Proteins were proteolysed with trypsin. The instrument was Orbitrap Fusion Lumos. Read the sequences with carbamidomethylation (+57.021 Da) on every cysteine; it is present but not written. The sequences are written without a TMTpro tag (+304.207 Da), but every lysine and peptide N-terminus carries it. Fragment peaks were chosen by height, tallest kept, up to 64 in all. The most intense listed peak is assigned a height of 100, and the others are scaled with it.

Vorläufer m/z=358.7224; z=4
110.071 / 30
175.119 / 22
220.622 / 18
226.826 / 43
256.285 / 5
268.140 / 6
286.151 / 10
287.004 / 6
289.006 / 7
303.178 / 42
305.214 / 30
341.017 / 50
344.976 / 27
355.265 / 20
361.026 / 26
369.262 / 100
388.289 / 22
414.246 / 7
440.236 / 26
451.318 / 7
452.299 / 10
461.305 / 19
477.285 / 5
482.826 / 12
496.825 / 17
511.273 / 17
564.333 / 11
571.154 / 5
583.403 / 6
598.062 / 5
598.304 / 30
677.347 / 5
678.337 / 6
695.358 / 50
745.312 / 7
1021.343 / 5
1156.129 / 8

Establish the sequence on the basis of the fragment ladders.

The neutral mass of the precursor (m/z 358.7224, 4+) is 1430.860 Da.

y ions: C-terminus first, starting mass water plus a proton (19.018):
y1 175.119: +156.101 = R
y2 303.178: +128.059 = Q
y3 440.236: +137.058 = H
y4 511.273: +71.037 = A
y5 598.304: +87.031 = S
y6 695.358: +97.054 = P
The last y ion falls 736.51 short of MH+, which corresponds to K(+304.21) with the terminal +304.21

The peptide KPSAHQR is the match, with a theoretical mass of 1430.860 Da.

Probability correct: 0.99
Fragment matches:
m/z 369.262: b1++
m/z 695.358: y6
m/z 303.178: y2
m/z 110.071: Imm-H
m/z 598.304: y5
m/z 305.214: tag ion
m/z 440.236: y3
m/z 175.119: y1
m/z 461.305: b3++
m/z 220.622: y3++
m/z 496.825: b4++
m/z 511.273: y4
m/z 452.299: b3-H2O++
m/z 286.151: y2-NH3
m/z 678.337: y6-NH3
m/z 677.347: y6-H2O